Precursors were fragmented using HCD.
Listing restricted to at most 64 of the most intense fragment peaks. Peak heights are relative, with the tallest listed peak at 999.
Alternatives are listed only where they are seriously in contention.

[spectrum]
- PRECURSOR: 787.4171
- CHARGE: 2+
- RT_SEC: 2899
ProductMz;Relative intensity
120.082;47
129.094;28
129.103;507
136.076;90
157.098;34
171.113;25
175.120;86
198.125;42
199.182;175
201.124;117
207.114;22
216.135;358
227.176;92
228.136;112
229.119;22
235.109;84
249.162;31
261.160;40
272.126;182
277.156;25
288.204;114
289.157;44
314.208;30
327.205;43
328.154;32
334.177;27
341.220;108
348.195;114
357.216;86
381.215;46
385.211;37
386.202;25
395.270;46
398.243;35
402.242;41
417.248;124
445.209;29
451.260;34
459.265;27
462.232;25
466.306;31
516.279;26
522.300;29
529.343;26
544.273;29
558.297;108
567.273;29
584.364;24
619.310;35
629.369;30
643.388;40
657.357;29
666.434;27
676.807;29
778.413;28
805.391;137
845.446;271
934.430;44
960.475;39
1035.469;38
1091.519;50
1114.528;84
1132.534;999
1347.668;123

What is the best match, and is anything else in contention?
* LISKPTEWSDELR (confidence 0.99)

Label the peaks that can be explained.
175.120 [y1] | 288.204 [y2] | 417.248 [y3] | 619.310 [y5] | 805.391 [y6] | 934.430 [y7] | 1035.469 [y8] | 1132.534 [y9] | 1347.668 [y11] | 227.176 [b2] | 314.208 [b3] | 1114.528 [y9-H2O] | 199.182 [a2] | 778.413 [precursor-H2O^2] | 327.205 [internal-KPT] | 328.154 [internal-PTE]

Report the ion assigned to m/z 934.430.
mz=934.430; ion=y7; description=the last 7 residues (EWSDELR), charge 1+

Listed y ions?
y1, y2, y3, y5, y6, y7, y8, y9 and y11.